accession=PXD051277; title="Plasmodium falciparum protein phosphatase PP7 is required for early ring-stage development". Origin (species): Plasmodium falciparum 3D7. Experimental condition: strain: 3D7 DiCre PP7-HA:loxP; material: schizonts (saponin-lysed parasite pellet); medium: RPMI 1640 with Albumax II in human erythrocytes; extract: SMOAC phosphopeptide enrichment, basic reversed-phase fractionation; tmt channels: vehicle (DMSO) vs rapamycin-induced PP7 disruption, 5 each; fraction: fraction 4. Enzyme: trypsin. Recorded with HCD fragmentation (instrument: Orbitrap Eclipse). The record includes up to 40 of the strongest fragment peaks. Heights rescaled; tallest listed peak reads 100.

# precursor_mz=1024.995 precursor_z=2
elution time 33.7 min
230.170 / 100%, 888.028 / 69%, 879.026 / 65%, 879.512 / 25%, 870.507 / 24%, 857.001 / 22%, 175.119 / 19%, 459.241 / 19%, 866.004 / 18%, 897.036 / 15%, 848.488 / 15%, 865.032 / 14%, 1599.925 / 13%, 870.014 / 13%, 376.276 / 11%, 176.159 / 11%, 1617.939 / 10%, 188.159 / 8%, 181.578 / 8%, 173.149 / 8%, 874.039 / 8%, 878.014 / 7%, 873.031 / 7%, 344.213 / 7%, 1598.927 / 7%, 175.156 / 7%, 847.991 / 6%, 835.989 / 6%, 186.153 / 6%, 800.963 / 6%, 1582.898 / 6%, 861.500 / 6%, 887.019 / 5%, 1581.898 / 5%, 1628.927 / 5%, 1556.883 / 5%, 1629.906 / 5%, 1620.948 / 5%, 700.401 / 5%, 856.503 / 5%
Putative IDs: {"[TMT6plex]-S[Phospho]NK[TMT6plex]SS[Phospho]S[Phospho]VREK[TMT6plex]": 0.15, "[TMT6plex]-S[Phospho]NK[TMT6plex]S[Phospho]SS[Phospho]VREK[TMT6plex]": 0.10, "[TMT6plex]-S[Phospho]NK[TMT6plex]S[Phospho]S[Phospho]SVREK[TMT6plex]": 0.10, "[TMT6plex]-SNK[TMT6plex]S[Phospho]S[Phospho]S[Phospho]VREK[TMT6plex]": 0.05}
Fragment assignments, assuming the first:
- tag ion, 230.170
- y_1, 376.276